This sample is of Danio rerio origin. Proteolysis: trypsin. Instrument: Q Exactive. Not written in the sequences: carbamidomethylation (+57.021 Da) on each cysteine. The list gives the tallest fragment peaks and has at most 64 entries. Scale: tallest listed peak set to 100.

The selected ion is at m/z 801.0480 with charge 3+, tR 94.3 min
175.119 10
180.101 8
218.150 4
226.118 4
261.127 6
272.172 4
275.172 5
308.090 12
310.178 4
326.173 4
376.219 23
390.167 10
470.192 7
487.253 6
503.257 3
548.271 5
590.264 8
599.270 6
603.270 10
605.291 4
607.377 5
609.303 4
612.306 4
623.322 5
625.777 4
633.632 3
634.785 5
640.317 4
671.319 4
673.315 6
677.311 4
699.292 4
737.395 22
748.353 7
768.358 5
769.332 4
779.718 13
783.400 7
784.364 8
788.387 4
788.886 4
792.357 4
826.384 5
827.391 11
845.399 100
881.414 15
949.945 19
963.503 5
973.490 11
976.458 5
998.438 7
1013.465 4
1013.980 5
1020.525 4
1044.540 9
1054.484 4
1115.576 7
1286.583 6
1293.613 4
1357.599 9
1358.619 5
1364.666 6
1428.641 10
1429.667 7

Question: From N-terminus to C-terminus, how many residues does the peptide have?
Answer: A total of 25 residues.

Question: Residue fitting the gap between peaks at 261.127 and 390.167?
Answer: The observed gap, 129.040, agrees with the residue mass of glutamate (E), 129.043.

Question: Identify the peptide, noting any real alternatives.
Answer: LM[+15.9949]ELHGEGGSTSAAAKPAEGDTGAK
Conf.: high
Competing matches: none

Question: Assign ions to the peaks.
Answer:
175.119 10 ?
180.101 8 y4-NH3^2
218.150 4 y2
226.118 4 ?
261.127 6 b2
272.172 4 ?
275.172 5 y3
308.090 12 ?
310.178 4 ?
326.173 4 b3-CH4SO
376.219 23 y4
390.167 10 b3
470.192 7 int. PAEGD
487.253 6 y10^2
503.257 3 b4
548.271 5 y6
590.264 8 ?
599.270 6 b12-H2O^2
603.270 10 ?
605.291 4 ?
607.377 5 ?
609.303 4 ?
612.306 4 ?
623.322 5 ?
625.777 4 ?
633.632 3 ?
634.785 5 b13-H2O^2
640.317 4 b5
671.319 4 ?
673.315 6 ?
677.311 4 y7
699.292 4 ?
737.395 22 ?
748.353 7 y8
768.358 5 ?
769.332 4 ?
779.718 13 parent-CH4SO^3
783.400 7 ?
784.364 8 ?
788.387 4 y18^2
788.886 4 y18^2 M+1
792.357 4 ?
826.384 5 b7
827.391 11 b17^2
845.399 100 y9
881.414 15 y20^2
949.945 19 y21^2
963.503 5 ?
973.490 11 y10
976.458 5 ?
998.438 7 ?
1013.465 4 b21^2
1013.980 5 ?
1020.525 4 ?
1044.540 9 y11
1054.484 4 ?
1115.576 7 y12
1286.583 6 b13
1293.613 4 b14-CH4SO
1357.599 9 b14
1358.619 5 ?
1364.666 6 ?
1428.641 10 b15
1429.667 7 ?

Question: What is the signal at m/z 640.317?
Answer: The peak at m/z 640.317 is the ion b5, which here means the first 5 residues (LMELH), charge 1+.